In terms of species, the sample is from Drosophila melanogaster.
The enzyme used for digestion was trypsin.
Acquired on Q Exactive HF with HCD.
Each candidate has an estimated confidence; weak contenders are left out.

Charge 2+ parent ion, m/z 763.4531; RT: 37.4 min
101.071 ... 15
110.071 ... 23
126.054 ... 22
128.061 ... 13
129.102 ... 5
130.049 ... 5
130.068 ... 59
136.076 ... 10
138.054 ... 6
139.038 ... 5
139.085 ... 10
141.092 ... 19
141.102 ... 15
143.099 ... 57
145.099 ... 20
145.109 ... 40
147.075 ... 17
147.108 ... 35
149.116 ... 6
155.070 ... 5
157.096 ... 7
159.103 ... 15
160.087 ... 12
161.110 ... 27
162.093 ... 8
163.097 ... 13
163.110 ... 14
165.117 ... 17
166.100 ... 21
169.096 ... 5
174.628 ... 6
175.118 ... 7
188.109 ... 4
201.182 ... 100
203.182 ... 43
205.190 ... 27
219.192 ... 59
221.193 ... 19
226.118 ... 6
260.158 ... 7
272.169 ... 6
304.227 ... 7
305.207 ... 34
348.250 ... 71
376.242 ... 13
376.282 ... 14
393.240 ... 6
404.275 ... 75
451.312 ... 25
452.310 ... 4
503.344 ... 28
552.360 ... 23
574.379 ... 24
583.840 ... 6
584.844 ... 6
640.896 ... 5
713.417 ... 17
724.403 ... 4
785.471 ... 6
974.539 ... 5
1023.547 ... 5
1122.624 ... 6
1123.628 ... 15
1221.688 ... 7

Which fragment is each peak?
451.31 y1
552.36 y2
724.40 y4
1023.55 y7
1122.62 y8
404.28 b1
503.34 b2
574.38 b3
974.54 b7
376.28 a1
305.21 tag ion

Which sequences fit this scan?
#1 [+304.2054]-VVALDGDTK[+304.2054] (confident)

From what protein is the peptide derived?
transketolase (Tkt, Q9VHN7), residues 339 to 347.

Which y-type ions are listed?
y1, y2, y4, y7 and y8.